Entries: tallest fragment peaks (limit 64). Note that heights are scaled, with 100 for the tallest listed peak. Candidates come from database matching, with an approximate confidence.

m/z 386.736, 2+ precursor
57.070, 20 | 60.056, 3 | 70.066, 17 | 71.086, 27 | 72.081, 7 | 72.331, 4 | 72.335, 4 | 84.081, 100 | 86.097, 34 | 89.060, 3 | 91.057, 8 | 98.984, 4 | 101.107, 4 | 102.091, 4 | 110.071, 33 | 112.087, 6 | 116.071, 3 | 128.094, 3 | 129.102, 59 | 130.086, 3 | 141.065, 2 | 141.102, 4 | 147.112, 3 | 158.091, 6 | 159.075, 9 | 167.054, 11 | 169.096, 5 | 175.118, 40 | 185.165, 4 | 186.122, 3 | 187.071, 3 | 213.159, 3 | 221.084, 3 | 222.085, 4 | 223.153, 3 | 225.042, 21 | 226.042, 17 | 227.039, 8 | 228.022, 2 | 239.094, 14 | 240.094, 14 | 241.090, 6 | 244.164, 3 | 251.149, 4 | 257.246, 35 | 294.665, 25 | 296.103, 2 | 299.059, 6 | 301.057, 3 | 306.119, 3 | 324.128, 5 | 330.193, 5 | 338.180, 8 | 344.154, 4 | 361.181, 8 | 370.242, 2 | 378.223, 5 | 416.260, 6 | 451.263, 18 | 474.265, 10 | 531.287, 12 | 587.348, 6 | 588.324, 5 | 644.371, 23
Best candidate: KGLIGER
Confidence: confident
Lower-ranked matches: none
Modified residues: none
Formula: C33H61N11O10
Monoisotopic mass: 771.4603 Da
Source protein: 4-hydroxy-tetrahydrodipicolinate reductase (dapB, A0A0K2G7A9)
Protein's organism: Nitrospira moscoviensis
Neutral mass: 771.457 Da
Residues the ladder does not order: G5-E6
Ion assignments: immonium K-17 84.081, y1 175.118, immonium L/I 86.097, y6 644.371, y4 474.265, y3 361.181, immonium R-17 112.087, y1-17 158.091, y5 587.348, b2-17 169.096, precursor-17(2+) 378.223, y3-17 344.154, a1 101.107, b2 186.122

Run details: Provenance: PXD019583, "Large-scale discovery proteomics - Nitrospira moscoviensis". Species of origin: Nitrospira moscoviensis. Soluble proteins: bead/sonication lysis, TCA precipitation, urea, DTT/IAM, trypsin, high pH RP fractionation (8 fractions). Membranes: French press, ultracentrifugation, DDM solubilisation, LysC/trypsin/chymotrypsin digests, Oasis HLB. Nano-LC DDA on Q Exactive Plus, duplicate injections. The enzyme used for digestion was trypsin.